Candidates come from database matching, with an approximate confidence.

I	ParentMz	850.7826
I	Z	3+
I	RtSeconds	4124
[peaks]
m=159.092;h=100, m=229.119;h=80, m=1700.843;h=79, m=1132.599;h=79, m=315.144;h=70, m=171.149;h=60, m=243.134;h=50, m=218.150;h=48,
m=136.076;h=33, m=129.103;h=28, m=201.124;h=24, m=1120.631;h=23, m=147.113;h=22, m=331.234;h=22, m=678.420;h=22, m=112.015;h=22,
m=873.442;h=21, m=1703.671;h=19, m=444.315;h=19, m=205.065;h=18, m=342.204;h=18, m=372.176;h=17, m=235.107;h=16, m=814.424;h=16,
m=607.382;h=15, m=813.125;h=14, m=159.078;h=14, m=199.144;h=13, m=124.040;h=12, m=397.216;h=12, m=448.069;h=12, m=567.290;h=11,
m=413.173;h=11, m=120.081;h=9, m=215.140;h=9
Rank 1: VVWQTAELGM(+15.99)IDAGGGGTIAYIIAK
Chance of being right: 0.90
Molecular formula: C115H184N28O35S; Intensity explained: 66%; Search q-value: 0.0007; Precursor neutral mass: 2549.326 Da; Order taken from the database: W3-A13, G14-I19
Interpreted peaks:
mz,ion
147.11,y(1)
218.15,y(2)
331.23,y(3)
444.32,y(4)
607.38,y(5)
678.42,y(6)
1120.63,y(12)
199.14,b(2)
129.10,y(1)-18
201.12,y(2)-17
171.15,a(2)
159.08,internal-GT
205.07,internal-GM(+15.99)
215.14,internal-TI
229.12,internal-ID
235.11,internal-AY
243.13,internal-EL
315.14,internal-WQ
136.08,imm Y
159.09,imm W

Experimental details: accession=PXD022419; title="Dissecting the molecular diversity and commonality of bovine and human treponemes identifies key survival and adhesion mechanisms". Conditions of this sample: organism: Treponema pedis; material: cell pellet. enzyme=trypsin. MS instrument: Q Exactive.